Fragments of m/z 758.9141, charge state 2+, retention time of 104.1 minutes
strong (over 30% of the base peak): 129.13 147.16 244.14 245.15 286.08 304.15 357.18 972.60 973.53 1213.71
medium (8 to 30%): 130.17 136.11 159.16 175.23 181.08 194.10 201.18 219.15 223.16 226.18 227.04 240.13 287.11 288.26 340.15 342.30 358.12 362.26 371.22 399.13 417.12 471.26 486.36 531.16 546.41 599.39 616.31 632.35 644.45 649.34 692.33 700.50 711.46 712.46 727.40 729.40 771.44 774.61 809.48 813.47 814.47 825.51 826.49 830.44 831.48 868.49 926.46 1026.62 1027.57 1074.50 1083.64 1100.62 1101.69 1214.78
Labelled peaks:
147.16,y1+ +K
244.14,y2+ +P
357.18,y3+ +L
711.46,y6+ +LQI
825.51,y7+ +N
972.60,y8+ +F
1100.62,y9+ +Q
1213.71,y10+ +L
304.15,b2+ +(+42.01)-NM(+15.99)
417.12,b3+ +L
692.33,b5+ +QF
226.18,y2-H2O+
1083.64,y9-NH3+
286.08,b2-H2O+
399.13,b3-H2O+
129.13,a1+ or y1-H2O+
826.49,y7+ isotope
973.53,y8+ isotope
1101.69,y9+ isotope
1214.78,y10+ isotope
Leading candidate: (+42.01)-NM(+15.99)LQFNLQILPK
Estimated probability: 0.75
Precursor neutral mass: 1515.814 Da

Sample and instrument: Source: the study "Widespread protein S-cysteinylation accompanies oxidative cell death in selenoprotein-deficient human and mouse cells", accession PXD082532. Organisms in this study: Homo sapiens and Mus musculus. The study asks whether disrupting selenocysteine metabolism upstream of GPX4 drives oxidative cell death, measuring protein S-cysteinylation. PSTK-knockout human HT-1080 cells and Txnrd1-knockout mouse Pfa1 cells were treated with or without buthionine sulfoximine to deplete glutathione, in the presence of liproxstatin-1, and cysteinylated, NEM-capped and unmodified cysteines were quantified in the same run. The proteins had been digested by trypsin. Acquisition: HCD on Orbitrap Fusion Lumos. Expect fragment mass errors of up to 0.5 m/z.